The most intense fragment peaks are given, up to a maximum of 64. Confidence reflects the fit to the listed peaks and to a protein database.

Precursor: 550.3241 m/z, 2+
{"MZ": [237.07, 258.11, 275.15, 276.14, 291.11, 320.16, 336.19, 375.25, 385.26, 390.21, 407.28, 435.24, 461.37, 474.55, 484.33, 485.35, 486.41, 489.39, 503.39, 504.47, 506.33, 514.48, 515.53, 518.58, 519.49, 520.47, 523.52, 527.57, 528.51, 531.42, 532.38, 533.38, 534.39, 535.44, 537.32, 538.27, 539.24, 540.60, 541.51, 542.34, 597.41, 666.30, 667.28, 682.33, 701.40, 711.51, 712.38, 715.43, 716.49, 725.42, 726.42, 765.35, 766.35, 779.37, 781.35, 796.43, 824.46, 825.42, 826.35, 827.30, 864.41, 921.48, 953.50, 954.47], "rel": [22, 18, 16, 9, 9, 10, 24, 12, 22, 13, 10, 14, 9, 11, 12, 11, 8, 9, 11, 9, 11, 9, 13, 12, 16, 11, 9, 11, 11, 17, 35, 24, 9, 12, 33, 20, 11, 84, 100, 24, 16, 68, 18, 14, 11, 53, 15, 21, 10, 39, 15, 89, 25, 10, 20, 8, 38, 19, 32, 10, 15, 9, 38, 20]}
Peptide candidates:
#1 RIDVLQVEK (prob. 0.99)
Elemental formula: C48H86N14O15 | Monoisotopic mass: 1098.6397 Da | Precursor mass error: -5.5 ppm | Cleavages seen: 6 of 8 | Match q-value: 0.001 | Order taken from the database: R1-D3
Fragment assignments: y2-H2O at 258.11 | y2 at 276.14 | y3 at 375.25 | b3 at 385.26 | b4 at 484.33 | y4 at 503.39 | precursor-H2O++ at 541.51 | b5 at 597.41 | y6 at 715.43 | y6 isotope at 716.49 | b6 at 725.42 | b6 isotope at 726.42 | b7 at 824.46 | b7 isotope at 825.42 | b8 at 953.50 | b8 isotope at 954.47

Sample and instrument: Proteolysis: trypsin. The data come from LTQ Orbitrap Velos. Fragment masses are of low resolution, good to about 0.5 m/z.